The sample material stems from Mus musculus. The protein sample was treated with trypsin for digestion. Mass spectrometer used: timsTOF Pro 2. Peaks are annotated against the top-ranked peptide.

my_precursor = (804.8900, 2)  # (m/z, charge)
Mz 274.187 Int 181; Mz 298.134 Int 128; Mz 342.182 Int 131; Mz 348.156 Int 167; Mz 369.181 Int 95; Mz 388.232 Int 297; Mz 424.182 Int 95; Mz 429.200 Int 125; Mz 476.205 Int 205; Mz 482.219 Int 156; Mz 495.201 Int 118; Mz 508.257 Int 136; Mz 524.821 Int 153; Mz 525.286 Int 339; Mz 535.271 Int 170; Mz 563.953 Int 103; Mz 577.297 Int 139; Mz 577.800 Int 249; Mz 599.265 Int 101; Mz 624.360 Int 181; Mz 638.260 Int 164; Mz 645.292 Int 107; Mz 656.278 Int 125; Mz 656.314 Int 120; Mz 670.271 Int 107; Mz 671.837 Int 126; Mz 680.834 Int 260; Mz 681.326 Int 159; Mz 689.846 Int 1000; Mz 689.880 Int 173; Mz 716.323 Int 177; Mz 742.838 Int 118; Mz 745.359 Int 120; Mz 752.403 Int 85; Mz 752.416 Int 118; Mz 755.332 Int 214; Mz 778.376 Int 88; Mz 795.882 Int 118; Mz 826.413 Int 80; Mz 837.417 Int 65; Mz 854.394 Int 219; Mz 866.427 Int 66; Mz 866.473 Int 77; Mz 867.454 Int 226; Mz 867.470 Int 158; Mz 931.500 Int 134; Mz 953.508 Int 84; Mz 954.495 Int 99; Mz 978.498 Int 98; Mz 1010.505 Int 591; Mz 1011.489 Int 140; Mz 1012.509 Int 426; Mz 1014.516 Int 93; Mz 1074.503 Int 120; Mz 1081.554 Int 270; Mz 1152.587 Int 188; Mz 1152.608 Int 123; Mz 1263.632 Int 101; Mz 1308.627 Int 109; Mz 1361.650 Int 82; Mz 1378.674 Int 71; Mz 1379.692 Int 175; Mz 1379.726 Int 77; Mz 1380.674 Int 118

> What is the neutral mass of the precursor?
By the relation M = (m/z − 1.00728) × 2, M is 1607.765 Da.

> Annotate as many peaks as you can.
{"y2 +VR": 274.19, "y3 +N": 388.23, "y4 +H": 525.29, "y5 +V": 624.36, "y6 +Q": 752.42, "y7 +N": 866.47, "y8 +S": 953.51, "y9 +G": 1010.51, "y10 +A": 1081.55, "y11 +A": 1152.59, "y13 +PE": 1378.67, "y13²⁺": 689.85, "b6": 599.27, "b7 +G": 656.28, "y4-NH3": 508.26, "y12-H2O": 1263.63, "y13-NH3": 1361.65, "y13-H2O²⁺": 680.83, "y13-NH3²⁺": 681.33, "y14-H2O²⁺": 745.36, "parent-H2O²⁺": 795.88}

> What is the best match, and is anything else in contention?
TEPEAAGSNQVHNVR
Conf.: very strong

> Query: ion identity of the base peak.
The ion at m/z 689.846 is y13²⁺, corresponding to the last 13 residues (PEAAGSNQVHNVR), charge 2+.

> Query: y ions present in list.
y2, y3, y4, y5, y6, y7, y8, y9, y10, y11 and y13.

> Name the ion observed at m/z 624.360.
mz=624.360; ion=y5; description=the last 5 residues (VHNVR), charge 1+